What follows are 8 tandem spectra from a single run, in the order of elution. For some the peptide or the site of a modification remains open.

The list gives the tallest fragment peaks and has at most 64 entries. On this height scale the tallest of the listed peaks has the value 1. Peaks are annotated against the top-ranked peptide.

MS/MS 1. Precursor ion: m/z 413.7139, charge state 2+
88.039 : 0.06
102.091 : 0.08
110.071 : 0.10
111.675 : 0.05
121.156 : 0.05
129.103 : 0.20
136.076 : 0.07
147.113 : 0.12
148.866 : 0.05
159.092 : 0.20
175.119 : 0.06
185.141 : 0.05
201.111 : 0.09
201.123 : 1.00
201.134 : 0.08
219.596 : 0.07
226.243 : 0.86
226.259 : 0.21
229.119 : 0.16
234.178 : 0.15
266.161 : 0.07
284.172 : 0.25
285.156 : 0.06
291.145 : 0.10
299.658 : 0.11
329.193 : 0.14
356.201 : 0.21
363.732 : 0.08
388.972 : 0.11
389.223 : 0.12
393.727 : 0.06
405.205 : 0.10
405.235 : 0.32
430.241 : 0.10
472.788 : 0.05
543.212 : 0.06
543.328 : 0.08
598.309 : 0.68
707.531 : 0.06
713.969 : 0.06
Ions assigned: nothing assigned
Suggested sequence: none found
Neutral mass: 825.413 Da

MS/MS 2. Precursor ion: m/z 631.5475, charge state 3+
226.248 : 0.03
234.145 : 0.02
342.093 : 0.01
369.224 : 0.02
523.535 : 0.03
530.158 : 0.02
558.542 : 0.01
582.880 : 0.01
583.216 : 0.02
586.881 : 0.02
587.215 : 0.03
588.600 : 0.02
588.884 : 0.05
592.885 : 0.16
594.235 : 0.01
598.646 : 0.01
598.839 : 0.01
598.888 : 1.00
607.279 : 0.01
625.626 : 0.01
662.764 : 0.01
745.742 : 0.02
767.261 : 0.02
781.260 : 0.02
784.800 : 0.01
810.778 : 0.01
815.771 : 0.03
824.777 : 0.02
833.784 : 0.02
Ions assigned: nothing assigned
Suggested sequence: not identified
Neutral mass: 1891.621 Da

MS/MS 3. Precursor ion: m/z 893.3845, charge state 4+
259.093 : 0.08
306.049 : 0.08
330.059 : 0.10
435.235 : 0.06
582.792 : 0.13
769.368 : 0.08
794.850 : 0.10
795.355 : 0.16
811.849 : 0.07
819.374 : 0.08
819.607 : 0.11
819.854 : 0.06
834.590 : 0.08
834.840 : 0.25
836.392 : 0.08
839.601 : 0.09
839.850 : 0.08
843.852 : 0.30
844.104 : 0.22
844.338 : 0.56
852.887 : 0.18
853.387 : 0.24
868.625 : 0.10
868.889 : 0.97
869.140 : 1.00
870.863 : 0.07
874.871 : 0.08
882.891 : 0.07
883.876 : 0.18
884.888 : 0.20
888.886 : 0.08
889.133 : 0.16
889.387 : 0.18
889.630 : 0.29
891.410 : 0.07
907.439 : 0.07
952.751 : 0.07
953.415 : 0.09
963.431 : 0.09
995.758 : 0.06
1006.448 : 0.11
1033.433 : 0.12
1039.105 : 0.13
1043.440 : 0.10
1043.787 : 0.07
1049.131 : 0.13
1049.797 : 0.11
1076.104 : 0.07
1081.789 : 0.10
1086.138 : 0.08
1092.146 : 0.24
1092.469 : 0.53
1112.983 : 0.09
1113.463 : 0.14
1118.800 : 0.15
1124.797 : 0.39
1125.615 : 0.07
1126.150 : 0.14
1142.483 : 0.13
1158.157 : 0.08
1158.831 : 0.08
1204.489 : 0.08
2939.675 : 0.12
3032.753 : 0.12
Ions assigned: nothing assigned
Suggested sequence: unassigned
Neutral mass: 3569.509 Da

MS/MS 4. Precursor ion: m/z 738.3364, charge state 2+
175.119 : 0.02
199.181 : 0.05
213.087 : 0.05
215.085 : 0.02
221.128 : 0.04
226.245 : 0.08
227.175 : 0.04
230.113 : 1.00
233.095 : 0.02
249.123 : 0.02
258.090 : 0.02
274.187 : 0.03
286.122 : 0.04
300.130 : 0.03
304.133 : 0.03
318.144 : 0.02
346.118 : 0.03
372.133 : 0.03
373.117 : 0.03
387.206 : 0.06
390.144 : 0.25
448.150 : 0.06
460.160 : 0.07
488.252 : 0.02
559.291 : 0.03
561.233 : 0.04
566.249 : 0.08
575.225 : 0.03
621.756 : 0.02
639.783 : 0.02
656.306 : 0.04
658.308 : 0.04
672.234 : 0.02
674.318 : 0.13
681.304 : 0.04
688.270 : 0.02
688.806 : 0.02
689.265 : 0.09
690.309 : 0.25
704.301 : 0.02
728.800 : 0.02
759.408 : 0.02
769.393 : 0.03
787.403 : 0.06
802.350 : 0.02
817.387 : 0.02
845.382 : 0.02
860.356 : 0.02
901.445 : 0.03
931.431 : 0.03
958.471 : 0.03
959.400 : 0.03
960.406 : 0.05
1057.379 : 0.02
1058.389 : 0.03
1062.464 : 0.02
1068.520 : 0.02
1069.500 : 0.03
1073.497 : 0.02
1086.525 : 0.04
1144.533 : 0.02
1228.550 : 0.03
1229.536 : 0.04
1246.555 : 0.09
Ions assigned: nothing assigned
Suggested sequence: unknown
Neutral mass: 1474.658 Da

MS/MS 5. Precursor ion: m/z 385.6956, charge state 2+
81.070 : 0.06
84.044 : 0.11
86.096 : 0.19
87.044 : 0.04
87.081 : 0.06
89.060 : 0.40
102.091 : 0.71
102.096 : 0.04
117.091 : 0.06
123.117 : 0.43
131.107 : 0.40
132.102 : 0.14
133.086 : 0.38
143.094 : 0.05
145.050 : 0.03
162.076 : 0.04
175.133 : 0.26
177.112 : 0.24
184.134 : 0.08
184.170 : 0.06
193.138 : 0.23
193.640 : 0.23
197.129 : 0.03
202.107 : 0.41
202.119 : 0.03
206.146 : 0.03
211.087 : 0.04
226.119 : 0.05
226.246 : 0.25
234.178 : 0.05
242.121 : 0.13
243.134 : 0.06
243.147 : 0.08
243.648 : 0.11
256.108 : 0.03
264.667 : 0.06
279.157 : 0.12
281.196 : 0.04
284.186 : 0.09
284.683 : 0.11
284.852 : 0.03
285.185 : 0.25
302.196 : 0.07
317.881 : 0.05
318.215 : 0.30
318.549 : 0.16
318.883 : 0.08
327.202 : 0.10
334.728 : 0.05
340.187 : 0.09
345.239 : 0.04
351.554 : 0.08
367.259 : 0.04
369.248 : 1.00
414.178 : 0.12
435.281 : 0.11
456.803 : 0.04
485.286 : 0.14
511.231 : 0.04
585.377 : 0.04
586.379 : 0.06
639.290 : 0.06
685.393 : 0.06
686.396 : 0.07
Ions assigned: nothing assigned
Suggested sequence: not identified
Neutral mass: 769.377 Da

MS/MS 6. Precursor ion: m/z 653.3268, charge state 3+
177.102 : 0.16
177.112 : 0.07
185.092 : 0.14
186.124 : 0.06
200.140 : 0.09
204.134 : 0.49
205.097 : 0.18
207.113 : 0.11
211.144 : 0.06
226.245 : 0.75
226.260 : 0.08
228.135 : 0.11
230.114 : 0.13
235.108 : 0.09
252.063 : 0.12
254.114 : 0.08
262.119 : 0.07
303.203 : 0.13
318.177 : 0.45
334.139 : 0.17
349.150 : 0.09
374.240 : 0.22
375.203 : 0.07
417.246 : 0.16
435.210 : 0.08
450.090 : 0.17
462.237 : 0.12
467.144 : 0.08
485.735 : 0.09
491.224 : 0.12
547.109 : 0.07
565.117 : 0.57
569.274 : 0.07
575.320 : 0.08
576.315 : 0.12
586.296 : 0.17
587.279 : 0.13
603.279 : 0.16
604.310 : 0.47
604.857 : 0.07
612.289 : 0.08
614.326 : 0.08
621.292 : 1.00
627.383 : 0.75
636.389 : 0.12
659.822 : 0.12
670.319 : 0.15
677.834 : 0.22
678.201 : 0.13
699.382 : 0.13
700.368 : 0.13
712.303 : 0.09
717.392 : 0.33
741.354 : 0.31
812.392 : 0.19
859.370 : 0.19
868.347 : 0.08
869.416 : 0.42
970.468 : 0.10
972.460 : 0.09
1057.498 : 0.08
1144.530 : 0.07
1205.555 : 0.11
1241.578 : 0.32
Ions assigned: nothing assigned
Suggested sequence: not identified
Neutral mass: 1956.959 Da

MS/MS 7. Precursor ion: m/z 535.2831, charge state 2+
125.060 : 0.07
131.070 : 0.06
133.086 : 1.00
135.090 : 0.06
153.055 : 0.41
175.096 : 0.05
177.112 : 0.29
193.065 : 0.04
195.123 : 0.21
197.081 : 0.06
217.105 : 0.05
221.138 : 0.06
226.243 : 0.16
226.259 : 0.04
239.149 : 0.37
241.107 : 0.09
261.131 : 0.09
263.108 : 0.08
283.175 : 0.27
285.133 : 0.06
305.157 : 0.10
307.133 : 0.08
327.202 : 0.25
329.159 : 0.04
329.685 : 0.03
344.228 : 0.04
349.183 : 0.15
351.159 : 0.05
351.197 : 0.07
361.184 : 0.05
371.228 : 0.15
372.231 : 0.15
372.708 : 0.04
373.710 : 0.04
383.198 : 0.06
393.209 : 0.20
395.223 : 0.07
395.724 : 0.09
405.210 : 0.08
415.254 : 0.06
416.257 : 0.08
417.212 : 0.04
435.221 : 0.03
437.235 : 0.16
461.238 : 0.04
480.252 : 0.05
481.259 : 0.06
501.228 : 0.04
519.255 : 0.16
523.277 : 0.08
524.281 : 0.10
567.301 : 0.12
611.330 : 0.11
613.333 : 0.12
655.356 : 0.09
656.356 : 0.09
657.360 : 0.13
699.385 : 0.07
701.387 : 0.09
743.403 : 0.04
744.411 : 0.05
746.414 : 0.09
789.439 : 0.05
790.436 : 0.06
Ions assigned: nothing assigned
Suggested sequence: unknown
Neutral mass: 1068.552 Da

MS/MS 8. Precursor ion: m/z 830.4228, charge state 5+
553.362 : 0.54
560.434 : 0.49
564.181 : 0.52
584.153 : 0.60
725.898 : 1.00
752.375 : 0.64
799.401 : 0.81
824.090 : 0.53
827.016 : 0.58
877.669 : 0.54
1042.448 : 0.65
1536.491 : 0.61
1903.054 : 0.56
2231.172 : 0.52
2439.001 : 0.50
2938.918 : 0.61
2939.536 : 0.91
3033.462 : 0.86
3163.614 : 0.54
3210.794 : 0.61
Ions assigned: nothing assigned
Suggested sequence: no confident match
Neutral mass: 4147.078 Da

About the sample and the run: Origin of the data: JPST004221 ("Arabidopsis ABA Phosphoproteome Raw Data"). Source species: Arabidopsis thaliana. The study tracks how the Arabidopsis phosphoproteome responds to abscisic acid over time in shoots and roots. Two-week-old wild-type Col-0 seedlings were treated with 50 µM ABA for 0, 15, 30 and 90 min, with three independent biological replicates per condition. Recorded for this sample: strain: Col-0; genotype: wild type; material: root; treatment: abscisic acid (ABA); dose: 50 µM; time: 0 min; extract: phosphopeptide enrichment (HAMMOC). Protease used: trypsin. Measured on Q Exactive (HCD).